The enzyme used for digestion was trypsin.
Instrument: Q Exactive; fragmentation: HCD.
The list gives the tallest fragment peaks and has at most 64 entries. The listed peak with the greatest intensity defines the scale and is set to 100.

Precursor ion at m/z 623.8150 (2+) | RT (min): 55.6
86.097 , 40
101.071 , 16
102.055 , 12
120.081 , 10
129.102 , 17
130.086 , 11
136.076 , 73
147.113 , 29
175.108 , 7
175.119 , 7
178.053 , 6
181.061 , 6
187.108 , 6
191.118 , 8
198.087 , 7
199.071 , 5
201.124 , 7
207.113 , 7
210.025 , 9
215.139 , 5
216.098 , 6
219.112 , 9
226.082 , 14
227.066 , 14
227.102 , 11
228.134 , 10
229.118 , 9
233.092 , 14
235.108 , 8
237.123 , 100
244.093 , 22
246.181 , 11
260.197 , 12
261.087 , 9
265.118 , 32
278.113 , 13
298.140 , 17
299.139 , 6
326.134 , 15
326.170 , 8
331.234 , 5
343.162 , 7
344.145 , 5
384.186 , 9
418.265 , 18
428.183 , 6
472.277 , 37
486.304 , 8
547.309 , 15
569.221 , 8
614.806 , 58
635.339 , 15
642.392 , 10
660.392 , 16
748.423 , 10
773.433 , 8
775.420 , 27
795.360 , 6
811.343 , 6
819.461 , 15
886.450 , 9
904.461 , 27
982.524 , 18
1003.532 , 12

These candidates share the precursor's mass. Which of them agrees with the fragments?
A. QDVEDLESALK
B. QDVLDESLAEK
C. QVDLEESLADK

QDVEDLESALK, listed as A.

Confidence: almost certain
Interpreted peaks: 147.113: y1, 260.197: y2, 331.234: y3, 418.265: y4, 547.309: y5, 660.392: y6, 775.420: y7, 904.461: y8, 1003.532: y9, 244.093: b2, 343.162: b3, 129.102: y1-H2O, 130.086: y1-NH3, 886.450: y8-H2O, 226.082: b2-H2O, 227.066: b2-NH3, 326.134: b3-NH3, 569.221: b5-H2O, 811.343: b7-H2O, 101.071: a1, 216.098: a2, 614.806: precursor-H2O++, 201.124: int. VE-CO, 229.118: int. VE, 344.145: int. DVE, 86.097: imm L/I, 102.055: imm E